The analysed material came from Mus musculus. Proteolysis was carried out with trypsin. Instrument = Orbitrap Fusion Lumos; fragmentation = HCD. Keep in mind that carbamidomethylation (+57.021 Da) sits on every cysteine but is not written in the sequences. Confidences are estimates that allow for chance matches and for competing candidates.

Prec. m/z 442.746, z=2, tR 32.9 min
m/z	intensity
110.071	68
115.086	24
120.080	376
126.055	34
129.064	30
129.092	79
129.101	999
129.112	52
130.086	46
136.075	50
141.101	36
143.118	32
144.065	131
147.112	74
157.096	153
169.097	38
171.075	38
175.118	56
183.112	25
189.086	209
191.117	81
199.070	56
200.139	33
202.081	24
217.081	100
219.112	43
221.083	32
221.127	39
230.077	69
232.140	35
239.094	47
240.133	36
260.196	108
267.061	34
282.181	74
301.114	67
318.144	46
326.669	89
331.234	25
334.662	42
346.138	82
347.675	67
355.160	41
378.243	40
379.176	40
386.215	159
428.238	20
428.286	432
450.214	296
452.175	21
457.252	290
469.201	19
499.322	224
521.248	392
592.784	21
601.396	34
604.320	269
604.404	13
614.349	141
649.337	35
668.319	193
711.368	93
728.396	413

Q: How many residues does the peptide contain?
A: Length: 9 residues.

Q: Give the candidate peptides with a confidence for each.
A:
#1 GVNDAPALK | almost certain

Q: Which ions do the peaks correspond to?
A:
129.101  a2
428.286  y4
728.396  y7
499.322  y5
157.096  b2
614.349  y6
260.196  y2
711.368  y7-NH3
147.112  y1
282.181  PAL internal
301.114  NDA internal
130.086  y1-NH3
355.160  DAPA internal
240.133  APA internal
331.234  y3